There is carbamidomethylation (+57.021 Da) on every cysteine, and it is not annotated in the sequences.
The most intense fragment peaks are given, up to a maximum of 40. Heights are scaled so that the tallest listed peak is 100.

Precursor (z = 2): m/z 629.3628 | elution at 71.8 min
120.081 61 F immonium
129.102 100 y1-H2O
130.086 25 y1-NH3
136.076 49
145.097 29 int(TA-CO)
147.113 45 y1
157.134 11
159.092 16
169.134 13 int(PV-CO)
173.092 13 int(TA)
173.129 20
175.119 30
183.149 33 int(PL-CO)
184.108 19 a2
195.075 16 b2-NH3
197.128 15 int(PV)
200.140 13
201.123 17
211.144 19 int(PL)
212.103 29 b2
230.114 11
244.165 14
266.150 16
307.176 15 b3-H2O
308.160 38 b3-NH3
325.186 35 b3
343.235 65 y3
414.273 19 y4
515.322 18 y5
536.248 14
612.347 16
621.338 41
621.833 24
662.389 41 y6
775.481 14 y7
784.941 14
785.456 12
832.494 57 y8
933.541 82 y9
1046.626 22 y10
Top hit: NPLTGIFTAPVK (near certain, 99%)
Formula: C59H96N14O16
Explained intensity: 72%
From protein: C1q domain-containing protein (LOC127368403, A0A8C4E9R9)
Residues: 90-101
Measured neutral mass: 1256.711 Da
Residues whose order the peaks leave open: N1-P2, P10-V11

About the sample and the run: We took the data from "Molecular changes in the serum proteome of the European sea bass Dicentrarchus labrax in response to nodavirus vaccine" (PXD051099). Organism(s): Dicentrarchus labrax. Recorded for this sample: material: blood serum. The digest was prepared with trypsin. Measurements were performed with Orbitrap Exploris 480 as the instrument.